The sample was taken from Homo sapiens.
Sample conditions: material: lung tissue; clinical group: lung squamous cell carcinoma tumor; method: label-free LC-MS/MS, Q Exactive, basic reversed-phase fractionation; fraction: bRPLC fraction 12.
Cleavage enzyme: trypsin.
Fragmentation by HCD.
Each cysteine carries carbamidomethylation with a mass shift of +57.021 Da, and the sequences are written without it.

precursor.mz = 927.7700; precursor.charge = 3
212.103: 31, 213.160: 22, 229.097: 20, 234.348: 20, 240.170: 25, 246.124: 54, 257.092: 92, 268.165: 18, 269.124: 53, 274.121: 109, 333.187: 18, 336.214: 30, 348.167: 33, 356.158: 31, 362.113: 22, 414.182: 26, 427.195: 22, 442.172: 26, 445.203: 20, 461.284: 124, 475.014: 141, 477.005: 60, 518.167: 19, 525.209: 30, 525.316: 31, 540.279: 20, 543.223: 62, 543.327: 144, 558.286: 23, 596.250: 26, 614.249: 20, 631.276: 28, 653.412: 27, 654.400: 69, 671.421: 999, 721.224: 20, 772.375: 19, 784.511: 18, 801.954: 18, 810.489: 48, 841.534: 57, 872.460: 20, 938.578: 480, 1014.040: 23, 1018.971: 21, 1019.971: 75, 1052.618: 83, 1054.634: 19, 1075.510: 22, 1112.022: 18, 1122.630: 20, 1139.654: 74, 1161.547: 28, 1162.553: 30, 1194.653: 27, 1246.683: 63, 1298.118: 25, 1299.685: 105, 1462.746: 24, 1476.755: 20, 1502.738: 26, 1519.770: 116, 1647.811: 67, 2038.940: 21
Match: WSGQTAICDNGAGYCSNPGIPIGTRK picked at isotope +1 (prob. 90%)
Modifications: only the fixed ones
Elemental formula: C117H182N36O39S2
Theoretical neutral mass: 2779.2806 Da
Matched intensity: 68%
Source protein: Complement factor B (CFB, P00751)
Position in protein: 151-176
Protein's organism: Homo sapiens
Ion assignments:
212.10 internal NP
246.12 a2
268.17 internal PGI
269.12 internal NPG
274.12 b2
336.21 y6++
356.16 internal SNPG
362.11 internal CSN
442.17 b4-NH3
461.28 y4
525.32 internal PIGTR
543.22 b5-NH3
653.41 y6-H2O
654.40 y6-NH3
671.42 y6
784.51 y7
841.53 y8
938.58 y9
1018.97 y19++
1052.62 y10
1075.51 y20++
1122.63 y11-NH3
1139.65 y11
1161.55 y22++
1299.69 y12
1462.75 y13
1502.74 y14-NH3
1519.77 y14